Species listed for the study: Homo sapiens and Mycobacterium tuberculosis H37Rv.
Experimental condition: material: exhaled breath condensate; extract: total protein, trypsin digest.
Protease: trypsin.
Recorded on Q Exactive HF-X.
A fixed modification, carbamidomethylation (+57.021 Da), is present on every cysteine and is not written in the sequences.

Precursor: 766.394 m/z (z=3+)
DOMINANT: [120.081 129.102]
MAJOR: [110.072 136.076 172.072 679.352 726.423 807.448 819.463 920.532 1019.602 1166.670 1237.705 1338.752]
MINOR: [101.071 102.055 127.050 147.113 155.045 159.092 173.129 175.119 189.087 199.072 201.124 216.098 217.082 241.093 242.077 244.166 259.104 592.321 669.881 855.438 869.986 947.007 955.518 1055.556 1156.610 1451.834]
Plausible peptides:
#1 GNSEGNTWLTAFVLKSFAQAR [firm]
Modifications: none
Bond coverage: 15 of 20
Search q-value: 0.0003
Organism: Bos taurus
Peaks accounted for: [(175.119, "y1"), (592.321, "y5"), (679.352, "y6"), (807.448, "y7"), (920.532, "y8"), (1019.602, "y9"), (1166.670, "y10"), (1237.705, "y11"), (1338.752, "y12"), (669.881, "y12(2+)"), (1451.834, "y13"), (726.423, "y13(2+)"), (819.463, "y14(2+)"), (869.986, "y15(2+)"), (955.518, "y17(2+)"), (172.072, "b2"), (259.104, "b3"), (947.007, "y17-NH3(2+)"), (155.045, "b2-NH3"), (241.093, "b3-H2O"), (242.077, "b3-NH3"), (189.087, "int SE-CO"), (199.072, "int SE-H2O"), (216.098, "int NT"), (217.082, "int SE"), (101.071, "Imm-Q"), (102.055, "Imm-E"), (120.081, "Imm-F"), (159.092, "Imm-W")]